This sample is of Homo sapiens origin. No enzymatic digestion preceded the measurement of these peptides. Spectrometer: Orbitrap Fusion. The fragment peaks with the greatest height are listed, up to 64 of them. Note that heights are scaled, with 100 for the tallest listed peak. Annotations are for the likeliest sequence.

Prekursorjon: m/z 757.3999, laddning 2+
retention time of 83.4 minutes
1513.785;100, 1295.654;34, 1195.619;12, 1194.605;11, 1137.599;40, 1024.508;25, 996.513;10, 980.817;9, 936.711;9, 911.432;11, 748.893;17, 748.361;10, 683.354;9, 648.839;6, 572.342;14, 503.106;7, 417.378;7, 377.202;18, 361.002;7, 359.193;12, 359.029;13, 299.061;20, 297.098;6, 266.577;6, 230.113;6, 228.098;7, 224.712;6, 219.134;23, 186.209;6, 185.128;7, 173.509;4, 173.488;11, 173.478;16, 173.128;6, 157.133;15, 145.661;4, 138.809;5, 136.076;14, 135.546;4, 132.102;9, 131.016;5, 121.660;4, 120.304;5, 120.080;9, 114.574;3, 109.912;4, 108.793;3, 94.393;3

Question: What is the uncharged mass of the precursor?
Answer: That works out to 1512.785 Da: (m/z − 1.00728) × 2.

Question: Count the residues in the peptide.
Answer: Its length is 13 residues.

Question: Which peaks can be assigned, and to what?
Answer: 132.10 y1 +L, 219.13 y2 +S, 377.20 y4 +GT, 185.13 b2 +AL, 748.36 b6, 911.43 b7 +Y, 1024.51 b8 +L, 1137.60 b9 +L, 1194.61 b10 +G, 1295.65 b11 +T, 359.19 y4-H2O, 157.13 a2, 996.51 a8, 1513.79 parent, 136.08 imm Y

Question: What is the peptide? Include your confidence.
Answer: ALYEDRYLLGTSL
Assignment confidence: 99%